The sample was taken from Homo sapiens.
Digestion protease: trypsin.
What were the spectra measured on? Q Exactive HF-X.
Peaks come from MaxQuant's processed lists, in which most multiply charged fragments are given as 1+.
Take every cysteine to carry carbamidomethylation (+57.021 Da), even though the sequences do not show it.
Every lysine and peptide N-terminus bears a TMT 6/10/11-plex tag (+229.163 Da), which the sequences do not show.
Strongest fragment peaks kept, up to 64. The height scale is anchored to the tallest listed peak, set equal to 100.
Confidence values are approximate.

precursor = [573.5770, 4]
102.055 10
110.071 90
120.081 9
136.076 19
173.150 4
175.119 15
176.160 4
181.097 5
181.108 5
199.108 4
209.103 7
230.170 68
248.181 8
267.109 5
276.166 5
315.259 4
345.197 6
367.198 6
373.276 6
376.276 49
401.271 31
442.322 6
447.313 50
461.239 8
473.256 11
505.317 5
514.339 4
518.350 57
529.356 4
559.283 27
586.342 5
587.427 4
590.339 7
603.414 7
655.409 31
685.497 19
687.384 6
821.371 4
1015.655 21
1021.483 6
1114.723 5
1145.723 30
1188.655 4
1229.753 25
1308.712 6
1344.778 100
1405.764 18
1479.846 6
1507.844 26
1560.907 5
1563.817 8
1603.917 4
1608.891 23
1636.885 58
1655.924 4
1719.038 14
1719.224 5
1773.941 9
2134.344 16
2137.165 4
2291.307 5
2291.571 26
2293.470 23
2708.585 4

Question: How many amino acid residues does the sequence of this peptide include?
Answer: It contains 14 residues.

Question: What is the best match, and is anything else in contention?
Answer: LVSEKVDDYEHAAK, secure, 99%

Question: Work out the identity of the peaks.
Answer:
* 102.055 = E immonium
* 110.071 = H immonium
* 136.076 = Y immonium
* 181.108 = internal-HA-CO
* 209.103 = internal-HA
* 230.170 = whole tag
* 267.109 = internal-EH
* 315.259 = a1
* 376.276 = y1
* 442.322 = b2
* 447.313 = y2
* 518.350 = y3
* 529.356 = b3
* 655.409 = y4
* 687.384 = internal-KVDD
* 1015.655 = b5
* 1114.723 = b6
* 1229.753 = b7
* 1344.778 = b8
* 1479.846 = a9
* 1507.844 = b9
* 1608.891 = a10
* 1636.885 = b10
* 1773.941 = b11

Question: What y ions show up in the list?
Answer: y1, y2, y3 and y4.

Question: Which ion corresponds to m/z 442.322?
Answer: m/z: 442.322 | Ion: b2 | Description: the first 2 residues (LV), charge 1+

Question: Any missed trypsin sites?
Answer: Total missed: 1 (after K5).

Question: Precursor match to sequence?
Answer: Error +0.5 ppm vs. calculated m/z 573.5767.